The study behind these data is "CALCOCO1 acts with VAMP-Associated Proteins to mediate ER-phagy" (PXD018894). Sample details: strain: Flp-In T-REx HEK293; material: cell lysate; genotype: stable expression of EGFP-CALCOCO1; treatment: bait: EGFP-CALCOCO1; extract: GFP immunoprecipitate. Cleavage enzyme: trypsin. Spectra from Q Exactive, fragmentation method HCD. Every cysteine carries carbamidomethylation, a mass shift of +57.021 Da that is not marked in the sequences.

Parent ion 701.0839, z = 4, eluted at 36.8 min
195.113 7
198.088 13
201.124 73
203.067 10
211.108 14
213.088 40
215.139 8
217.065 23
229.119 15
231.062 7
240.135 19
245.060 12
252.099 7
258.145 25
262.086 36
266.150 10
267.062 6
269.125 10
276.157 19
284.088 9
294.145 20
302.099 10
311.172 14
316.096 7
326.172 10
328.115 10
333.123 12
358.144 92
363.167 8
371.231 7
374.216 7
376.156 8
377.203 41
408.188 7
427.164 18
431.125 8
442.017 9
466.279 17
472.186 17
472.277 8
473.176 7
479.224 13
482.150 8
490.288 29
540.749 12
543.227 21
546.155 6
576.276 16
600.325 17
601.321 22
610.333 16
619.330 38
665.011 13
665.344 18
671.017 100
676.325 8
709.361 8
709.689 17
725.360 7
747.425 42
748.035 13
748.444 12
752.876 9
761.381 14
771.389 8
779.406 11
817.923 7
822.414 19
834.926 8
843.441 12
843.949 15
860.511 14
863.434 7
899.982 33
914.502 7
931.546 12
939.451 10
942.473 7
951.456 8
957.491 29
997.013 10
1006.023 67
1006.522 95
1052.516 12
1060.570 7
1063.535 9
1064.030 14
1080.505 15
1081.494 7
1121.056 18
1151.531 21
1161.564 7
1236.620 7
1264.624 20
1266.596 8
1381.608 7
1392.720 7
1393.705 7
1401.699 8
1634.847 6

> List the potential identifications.
EVM(+15.99)NADDPDLQRPDEEAIKEITEK
Confidence: 99%
Alternative assignments: nothing close

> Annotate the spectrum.
201.124 a2, 203.067 internal-DD-CO, 211.108 b2-H2O, 213.088 internal-DP, 215.139 internal-IT, 229.119 b2, 231.062 internal-DD, 258.145 y2-H2O, 262.086 internal-M(+15.99)N, 276.157 y2, 302.099 internal-ADD, 326.172 internal-PDL, 328.115 internal-DDP, 333.123 internal-M(+15.99)NA, 358.144 b3-H2O, 371.231 internal-IKE, 374.216 y6++, 376.156 b3, 377.203 y3, 466.279 y8++, 472.186 b4-H2O, 472.277 y4-H2O, 473.176 b4-NH3, 490.288 y4, 543.227 b5-H2O, 600.325 y15+++, 601.321 y5-H2O, 610.333 internal-PDLQR, 619.330 y5, 671.017 y17+++, 709.361 y18+++, 709.689 y18+++ isotope, 747.425 y6, 771.389 y20+++, 779.406 y13++, 834.926 y14-NH3++, 843.441 y14++, 843.949 y14++ isotope, 860.511 y7, 899.982 y15++, 931.546 y8, 957.491 y16++, 997.013 y17-H2O++, 1006.023 y17++, 1006.522 y17++ isotope, 1063.535 y18++, 1064.030 y18++ isotope, 1121.056 y19++

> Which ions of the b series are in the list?
b2 and b3.